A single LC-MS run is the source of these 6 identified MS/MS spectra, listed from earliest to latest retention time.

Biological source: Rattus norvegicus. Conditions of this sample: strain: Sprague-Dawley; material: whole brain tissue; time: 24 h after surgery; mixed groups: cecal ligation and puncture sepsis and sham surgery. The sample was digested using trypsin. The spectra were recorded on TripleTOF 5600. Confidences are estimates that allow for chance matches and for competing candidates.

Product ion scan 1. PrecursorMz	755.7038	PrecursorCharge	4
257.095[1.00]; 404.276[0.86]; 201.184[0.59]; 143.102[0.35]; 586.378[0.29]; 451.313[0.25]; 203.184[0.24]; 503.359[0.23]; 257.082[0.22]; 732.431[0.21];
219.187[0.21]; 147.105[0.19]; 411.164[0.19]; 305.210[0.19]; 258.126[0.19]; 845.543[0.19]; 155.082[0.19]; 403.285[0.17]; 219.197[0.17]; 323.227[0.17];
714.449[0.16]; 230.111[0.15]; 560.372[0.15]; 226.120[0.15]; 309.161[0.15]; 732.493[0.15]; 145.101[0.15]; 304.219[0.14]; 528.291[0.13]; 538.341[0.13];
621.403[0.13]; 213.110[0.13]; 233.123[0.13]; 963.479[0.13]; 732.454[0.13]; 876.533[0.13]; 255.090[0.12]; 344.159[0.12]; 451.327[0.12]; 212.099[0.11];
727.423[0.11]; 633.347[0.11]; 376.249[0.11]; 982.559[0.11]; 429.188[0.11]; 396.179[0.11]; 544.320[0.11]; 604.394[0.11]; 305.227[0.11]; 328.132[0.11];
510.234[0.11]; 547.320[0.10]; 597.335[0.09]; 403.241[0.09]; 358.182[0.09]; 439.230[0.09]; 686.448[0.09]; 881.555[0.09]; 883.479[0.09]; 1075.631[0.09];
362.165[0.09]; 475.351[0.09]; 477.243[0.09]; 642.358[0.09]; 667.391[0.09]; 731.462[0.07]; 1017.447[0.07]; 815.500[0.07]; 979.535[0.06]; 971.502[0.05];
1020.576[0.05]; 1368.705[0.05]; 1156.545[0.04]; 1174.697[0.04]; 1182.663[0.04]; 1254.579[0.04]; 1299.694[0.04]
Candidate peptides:
1) (itraq8)-VVTQLPGATSPGK(itraq8)VEAPSLQK(itraq8) (fairly high)
Theoretical neutral mass: 3018.7845 Da
Error: +0.5 ppm
Bonds covered: 8 of 20
Source protein: G protein-regulated inducer of neurite outgrowth 1 (Gprin1, A0A8I6AJM0)
Residues: 549-569
Precursor neutral mass: 3018.786 Da
Peak labels:
mz,ion
226.120,internal PGA
230.111,internal GAT
305.210,cleaved tag
404.276,b1+
451.313,y1+
475.351,a2+
503.359,b2+
586.378,b3-H2O+
604.394,b3+
686.448,internal PGK(itraq8)V
714.449,b4-H2O+
732.454,b4+
845.543,b5+
876.533,y5+
881.555,y11++

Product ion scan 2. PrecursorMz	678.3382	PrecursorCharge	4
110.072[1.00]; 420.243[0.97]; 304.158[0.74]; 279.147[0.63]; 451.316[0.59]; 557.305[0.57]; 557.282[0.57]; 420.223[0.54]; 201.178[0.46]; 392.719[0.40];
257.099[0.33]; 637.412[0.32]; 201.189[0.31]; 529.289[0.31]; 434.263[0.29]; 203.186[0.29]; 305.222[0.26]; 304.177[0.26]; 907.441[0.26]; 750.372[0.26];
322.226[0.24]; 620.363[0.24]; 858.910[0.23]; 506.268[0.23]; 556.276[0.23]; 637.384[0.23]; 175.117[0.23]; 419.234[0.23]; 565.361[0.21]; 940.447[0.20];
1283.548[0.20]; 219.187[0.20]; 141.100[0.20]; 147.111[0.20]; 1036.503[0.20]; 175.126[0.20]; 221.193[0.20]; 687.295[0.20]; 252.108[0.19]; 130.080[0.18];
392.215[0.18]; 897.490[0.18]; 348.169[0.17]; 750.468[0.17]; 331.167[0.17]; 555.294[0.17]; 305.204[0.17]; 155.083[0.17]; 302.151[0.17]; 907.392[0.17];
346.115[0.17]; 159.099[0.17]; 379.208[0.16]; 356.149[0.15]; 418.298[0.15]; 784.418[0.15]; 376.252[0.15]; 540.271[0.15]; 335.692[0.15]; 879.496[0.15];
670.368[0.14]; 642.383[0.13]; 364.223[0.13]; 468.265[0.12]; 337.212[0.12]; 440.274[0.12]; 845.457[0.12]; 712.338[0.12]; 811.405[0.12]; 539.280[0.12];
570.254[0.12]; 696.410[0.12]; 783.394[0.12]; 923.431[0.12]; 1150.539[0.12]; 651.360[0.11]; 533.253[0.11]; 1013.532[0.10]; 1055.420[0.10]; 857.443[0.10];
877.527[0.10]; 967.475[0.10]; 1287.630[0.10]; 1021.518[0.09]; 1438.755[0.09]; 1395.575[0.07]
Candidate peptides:
1) (itraq8)-DHINLPGFC(cam)GQNPLRGPNDER (fairly high)
Theoretical neutral mass: 2709.3348 Da
Error: -4.1 ppm
Bonds covered: 9 of 20
Source protein: Purine nucleoside phosphorylase (Pnp, P85973)
Residues: 134-154
Precursor neutral mass: 2709.324 Da
Peak labels:
mz,ion
110.072,Imm-H
175.117,y1+
279.147,b2++
304.158,y2+
335.692,b3++
346.115,internal C(cam)GQ
392.719,b4++
420.243,b1+
529.289,a2+
539.280,b2-H2O+
557.305,b2+
642.383,a3+
670.368,b3+
687.295,y6+
784.418,b4+
858.910,y15++
879.496,b5-H2O+
897.490,b5+
907.441,y16++
1036.503,y9-NH3+
1150.539,y10-NH3+

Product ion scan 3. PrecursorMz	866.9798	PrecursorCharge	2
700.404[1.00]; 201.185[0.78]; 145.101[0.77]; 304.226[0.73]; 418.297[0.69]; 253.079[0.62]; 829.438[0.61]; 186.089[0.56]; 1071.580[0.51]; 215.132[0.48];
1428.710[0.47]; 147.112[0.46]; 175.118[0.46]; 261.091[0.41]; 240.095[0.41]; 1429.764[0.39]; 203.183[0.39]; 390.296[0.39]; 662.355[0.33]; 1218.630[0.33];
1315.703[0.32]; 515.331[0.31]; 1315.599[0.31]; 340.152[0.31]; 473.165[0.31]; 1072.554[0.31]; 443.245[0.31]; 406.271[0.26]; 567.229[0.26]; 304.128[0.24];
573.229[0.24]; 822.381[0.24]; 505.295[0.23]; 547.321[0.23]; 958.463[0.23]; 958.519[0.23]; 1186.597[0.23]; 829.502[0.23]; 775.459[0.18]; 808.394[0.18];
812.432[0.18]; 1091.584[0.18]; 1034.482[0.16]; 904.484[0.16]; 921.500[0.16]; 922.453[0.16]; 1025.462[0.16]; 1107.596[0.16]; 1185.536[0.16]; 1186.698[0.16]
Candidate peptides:
1) (itraq8)-IEDLEEGQQVIR (high)
Theoretical neutral mass: 1731.9310 Da
Error: +8.1 ppm
Bonds covered: 8 of 11
Source protein: Cytoskeleton-associated protein 5 (Ckap5, A0A8I6ALB1)
Residues: 1663-1674
Precursor neutral mass: 1731.945 Da
Peak labels:
mz,ion
175.118,y1+
390.296,a1+
418.297,b1+
515.331,y4+
662.355,b3+
700.404,y6+
775.459,b4+
812.432,y7-NH3+
829.438,y7+
904.484,b5+
1071.580,y9+
1072.554,b7-H2O+
1186.597,y10+
1218.630,b8+
1428.710,b10-NH3+

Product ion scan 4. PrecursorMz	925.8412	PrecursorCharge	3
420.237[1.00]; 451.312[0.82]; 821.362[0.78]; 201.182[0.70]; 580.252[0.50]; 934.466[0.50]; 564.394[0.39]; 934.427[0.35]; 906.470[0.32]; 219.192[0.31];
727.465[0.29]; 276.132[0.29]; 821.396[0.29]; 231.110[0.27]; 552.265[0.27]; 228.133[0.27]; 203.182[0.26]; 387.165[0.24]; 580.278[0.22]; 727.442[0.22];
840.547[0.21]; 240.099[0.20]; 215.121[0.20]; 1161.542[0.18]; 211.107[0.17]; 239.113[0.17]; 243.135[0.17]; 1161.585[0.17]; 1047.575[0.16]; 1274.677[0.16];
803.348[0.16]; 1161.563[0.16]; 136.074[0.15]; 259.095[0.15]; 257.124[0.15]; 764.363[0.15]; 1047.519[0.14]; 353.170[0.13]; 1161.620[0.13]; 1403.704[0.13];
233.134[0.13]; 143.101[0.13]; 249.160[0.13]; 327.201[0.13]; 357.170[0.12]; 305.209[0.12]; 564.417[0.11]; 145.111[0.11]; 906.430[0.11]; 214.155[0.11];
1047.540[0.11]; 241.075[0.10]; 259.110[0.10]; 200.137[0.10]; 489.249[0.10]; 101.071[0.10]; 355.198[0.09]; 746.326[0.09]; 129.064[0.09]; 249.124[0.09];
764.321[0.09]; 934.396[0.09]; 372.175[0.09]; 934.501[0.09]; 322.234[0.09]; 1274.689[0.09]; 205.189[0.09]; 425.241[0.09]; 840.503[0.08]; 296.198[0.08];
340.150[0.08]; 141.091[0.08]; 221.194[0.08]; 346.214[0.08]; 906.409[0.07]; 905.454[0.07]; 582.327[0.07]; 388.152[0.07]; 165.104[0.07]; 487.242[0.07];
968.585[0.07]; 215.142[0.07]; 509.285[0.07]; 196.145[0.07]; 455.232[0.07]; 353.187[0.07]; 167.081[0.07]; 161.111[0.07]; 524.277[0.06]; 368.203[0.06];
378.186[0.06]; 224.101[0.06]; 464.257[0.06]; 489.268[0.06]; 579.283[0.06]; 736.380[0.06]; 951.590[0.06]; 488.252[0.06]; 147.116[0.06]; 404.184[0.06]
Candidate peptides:
1) (itraq8)-DC(cam)PSGILNLEEFQQLYIK(itraq8) (high)
Theoretical neutral mass: 2774.4774 Da
Error: +8.8 ppm
Bonds covered: 13 of 17
Precursor neutral mass: 2774.502 Da
Peak labels:
mz,ion
101.071,Imm-Q
136.074,Imm-Y
355.198,internal PSGI
372.175,internal LEE
420.237,b1+
451.312,y1+
552.265,a2+
564.394,y2+
580.278,b2+
582.327,internal PSGILN
727.465,y3+
764.363,b4+
821.362,b5+
840.547,y4+
906.470,a6+
934.466,b6+
951.590,y5-NH3+
1047.540,b7+
1161.585,b8+
1274.677,b9+
1403.704,b10+

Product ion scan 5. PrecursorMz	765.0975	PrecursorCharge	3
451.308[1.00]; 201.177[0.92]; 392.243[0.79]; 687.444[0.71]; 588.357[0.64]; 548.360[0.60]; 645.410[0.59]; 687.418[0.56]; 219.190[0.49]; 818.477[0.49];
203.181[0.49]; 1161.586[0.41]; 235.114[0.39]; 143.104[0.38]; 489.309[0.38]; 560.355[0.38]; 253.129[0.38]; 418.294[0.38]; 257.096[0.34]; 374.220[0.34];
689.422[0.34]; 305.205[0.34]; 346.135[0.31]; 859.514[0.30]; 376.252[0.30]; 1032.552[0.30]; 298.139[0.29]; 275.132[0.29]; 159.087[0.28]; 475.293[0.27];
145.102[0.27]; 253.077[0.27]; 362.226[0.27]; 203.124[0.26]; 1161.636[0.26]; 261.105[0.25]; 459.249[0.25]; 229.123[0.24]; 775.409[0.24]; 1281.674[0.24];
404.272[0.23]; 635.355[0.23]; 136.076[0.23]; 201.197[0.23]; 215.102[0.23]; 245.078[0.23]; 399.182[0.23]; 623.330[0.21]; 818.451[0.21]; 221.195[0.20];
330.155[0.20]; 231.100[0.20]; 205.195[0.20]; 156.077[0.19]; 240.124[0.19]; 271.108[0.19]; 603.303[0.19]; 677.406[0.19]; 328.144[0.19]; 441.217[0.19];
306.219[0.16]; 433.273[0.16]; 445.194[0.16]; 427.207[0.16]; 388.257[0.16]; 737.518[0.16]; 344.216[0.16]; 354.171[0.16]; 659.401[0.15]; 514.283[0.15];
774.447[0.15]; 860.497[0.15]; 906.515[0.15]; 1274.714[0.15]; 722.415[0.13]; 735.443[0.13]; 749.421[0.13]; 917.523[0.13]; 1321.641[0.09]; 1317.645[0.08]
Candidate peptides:
1) (itraq8)-SPVVMVDEILSSSPPK(itraq8) (high)
Theoretical neutral mass: 2292.2860 Da
Error: -6.7 ppm
Bonds covered: 8 of 15
Source protein: Solute carrier family 24 member 4 (Slc24a4, A0A0G2K3S9)
Residues: 303-318
Precursor neutral mass: 2292.271 Da
Peak labels:
mz,ion
392.243,b1+
548.360,y2+
588.357,b3+
687.444,b4+
818.477,b5+
906.515,y6+
1032.552,b7+
1274.714,b9+

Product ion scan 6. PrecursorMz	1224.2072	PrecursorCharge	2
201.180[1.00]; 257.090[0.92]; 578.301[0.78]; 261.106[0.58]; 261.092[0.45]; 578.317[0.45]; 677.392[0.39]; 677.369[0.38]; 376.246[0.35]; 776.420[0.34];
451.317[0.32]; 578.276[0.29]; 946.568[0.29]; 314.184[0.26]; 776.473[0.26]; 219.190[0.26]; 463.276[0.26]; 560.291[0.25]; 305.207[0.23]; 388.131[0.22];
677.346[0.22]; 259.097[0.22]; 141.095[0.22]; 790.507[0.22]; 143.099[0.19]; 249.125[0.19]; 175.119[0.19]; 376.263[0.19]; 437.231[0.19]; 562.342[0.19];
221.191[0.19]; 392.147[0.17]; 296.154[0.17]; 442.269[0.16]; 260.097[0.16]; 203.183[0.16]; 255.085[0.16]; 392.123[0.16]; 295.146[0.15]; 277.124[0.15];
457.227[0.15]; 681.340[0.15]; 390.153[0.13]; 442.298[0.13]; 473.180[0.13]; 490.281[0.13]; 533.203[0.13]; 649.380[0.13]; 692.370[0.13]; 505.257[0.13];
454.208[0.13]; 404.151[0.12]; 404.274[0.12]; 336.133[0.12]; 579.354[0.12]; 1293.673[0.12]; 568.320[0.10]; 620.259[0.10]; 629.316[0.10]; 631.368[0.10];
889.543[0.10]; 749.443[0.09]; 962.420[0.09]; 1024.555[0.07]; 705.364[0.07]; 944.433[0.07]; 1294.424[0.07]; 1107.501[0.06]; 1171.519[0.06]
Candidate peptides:
1) (itraq8)-ASDVVLGFAELEGYLQK(itraq8) (fairly high)
Theoretical neutral mass: 2446.3569 Da
Error: +17.5 ppm
Bonds covered: 6 of 16
Source protein: Galactose mutarotase (Galm, Q66HG4)
Residues: 52-68
Precursor neutral mass: 2446.400 Da
Peak labels:
mz,ion
305.207,cleaved tag
376.246,b1+
451.317,y1+
463.276,b2+
560.291,b3-H2O+
562.342,y2-NH3+
578.301,b3+
677.369,b4+
1024.555,y6-NH3+
1293.673,b10+